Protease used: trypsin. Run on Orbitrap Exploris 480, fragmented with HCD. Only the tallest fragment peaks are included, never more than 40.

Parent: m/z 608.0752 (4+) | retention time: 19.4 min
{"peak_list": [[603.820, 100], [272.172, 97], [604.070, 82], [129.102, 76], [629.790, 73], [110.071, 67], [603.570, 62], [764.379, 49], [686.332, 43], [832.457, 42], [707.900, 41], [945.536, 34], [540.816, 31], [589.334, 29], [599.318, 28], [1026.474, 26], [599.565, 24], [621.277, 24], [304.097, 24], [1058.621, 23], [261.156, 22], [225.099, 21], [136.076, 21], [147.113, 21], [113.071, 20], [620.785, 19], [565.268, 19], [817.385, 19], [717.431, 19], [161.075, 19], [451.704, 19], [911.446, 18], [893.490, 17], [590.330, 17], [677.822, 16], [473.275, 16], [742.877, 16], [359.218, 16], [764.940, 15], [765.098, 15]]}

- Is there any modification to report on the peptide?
  Nope.

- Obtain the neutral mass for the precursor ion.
  Neutral mass: 2428.272 Da; formula: (m/z − 1.00728) × 4.

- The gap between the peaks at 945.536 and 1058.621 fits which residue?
  Subtraction gives 113.085, which matches the residue mass of leucine or isoleucine (L/I) (113.084).

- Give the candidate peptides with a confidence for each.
  HSYKQEEINEILIDKAKENK
Posterior probability: 0.99
Not ruled out: none found

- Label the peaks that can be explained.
  603.820 = p-NH3^4+ | 604.070 = p-NH3^4+ isotope | 129.102 = y1-H2O | 629.790 = b10^2+ | 110.071 = imm. H | 603.570 = p-H2O^4+ | 686.332 = b11^2+ | 832.457 = y7 | 707.900 = y12^2+ | 945.536 = y8 | 589.334 = y5 | 621.277 = b10-NH3^2+ | 1058.621 = y9 | 261.156 = y2 | 225.099 = b2 | 136.076 = imm. Y | 147.113 = y1 | 620.785 = b10-H2O^2+ | 565.268 = b9^2+ | 717.431 = y6 | 451.704 = b7^2+ | 893.490 = y15^2+ | 677.822 = b11-NH3^2+ | 473.275 = y8^2+ | 742.877 = b12^2+ | 359.218 = y6^2+
Likely co-fragmented peptide: GMDFGSSGVTEK [z=2] - 304.097 = b3 | 764.379 = y8 | 911.446 = y9 | 1026.474 = y10